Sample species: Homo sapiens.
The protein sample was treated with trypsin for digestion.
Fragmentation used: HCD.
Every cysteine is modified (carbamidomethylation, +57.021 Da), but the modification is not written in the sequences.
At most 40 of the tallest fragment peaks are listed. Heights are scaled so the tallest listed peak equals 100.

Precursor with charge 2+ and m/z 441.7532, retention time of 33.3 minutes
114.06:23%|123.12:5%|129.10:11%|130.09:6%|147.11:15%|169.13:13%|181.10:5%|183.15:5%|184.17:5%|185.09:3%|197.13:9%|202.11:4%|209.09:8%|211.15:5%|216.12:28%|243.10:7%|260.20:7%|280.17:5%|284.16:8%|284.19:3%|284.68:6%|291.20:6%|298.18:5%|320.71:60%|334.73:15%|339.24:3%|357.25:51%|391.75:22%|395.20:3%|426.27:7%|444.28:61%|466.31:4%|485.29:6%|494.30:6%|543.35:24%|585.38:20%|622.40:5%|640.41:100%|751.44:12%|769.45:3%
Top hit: [Acetyl]-AEPVSPLK
Confidence: 99%
Runners-up: none in contention
Modifications: acetylation on the N-terminus
Chemical formula: C40H67N9O13
Precursor error: +6.8 ppm
Explained intensity: 76%
Backbone bonds with an ion: 7 of 7
Taxon: Homo sapiens
Neutral mass: 881.492 Da
Order not shown by the fragments: none
Peaks accounted for:
b1+: 114.06
y1-H2O+: 129.10
y1-NH3+: 130.09
y1+: 147.11
int. PV-CO: 169.13
int. PL-CO: 183.15
int. SP: 185.09
int. PV: 197.13
int. PL: 211.15
b2+: 243.10
y2+: 260.20
int. SPL-H2O: 280.17
int. PVS: 284.16
int. SPL: 298.18
y6++: 320.71
y3-H2O+: 339.24
y3+: 357.25
y4-H2O+: 426.27
y4+: 444.28
int. PVSPL: 494.30
y5+: 543.35
y6-H2O+: 622.40
y6+: 640.41
y7-H2O+: 751.44
y7+: 769.45